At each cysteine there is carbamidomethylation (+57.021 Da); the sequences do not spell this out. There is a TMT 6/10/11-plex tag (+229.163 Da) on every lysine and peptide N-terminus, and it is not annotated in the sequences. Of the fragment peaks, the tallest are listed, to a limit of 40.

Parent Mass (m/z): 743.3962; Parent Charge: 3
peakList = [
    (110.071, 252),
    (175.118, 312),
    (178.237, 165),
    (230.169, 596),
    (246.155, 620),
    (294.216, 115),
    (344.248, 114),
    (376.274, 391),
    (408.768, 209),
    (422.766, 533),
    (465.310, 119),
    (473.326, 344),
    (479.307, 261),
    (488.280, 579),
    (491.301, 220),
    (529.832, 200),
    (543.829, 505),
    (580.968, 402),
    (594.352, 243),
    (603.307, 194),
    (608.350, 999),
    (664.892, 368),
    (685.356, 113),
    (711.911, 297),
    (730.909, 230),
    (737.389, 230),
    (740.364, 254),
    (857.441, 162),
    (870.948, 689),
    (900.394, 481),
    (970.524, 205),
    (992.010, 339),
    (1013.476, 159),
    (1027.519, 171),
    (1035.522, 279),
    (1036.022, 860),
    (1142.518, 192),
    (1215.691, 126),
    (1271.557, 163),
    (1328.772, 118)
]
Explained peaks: 175.118 = y1, 246.155 = y2, 488.280 = y4, 603.307 = y5, 740.364 = y6, 900.394 = y7, 1013.476 = y8, 1142.518 = y9, 1271.557 = y10, 294.216 = b1^2+, 422.766 = b3^2+, 479.307 = b4^2+, 543.829 = b5^2+, 1215.691 = b6, 608.350 = b6^2+, 1328.772 = b7, 664.892 = b7^2+, 870.948 = b10^2+, 992.010 = b12^2+, 737.389 = parent-H2O^3+, 110.071 = immonium H, 230.169 = whole tag
Peptide call: KQELEEICHDLEAR
Estimated probability: 99%
Modifications: only the fixed ones; Chemical formula: C89[13C]8H160N24[15N]2O31S; Monoisotopic mass: 2227.1673 Da; Mass error: -0.2 ppm; Cleavages seen: 11 of 13; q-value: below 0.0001; Residues whose order the peaks leave open: Q2-E3, L11-E12

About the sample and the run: Derived from Felis catus. Sample details: material: kidney cortex. Digested with trypsin. Spectra from Orbitrap Fusion Lumos.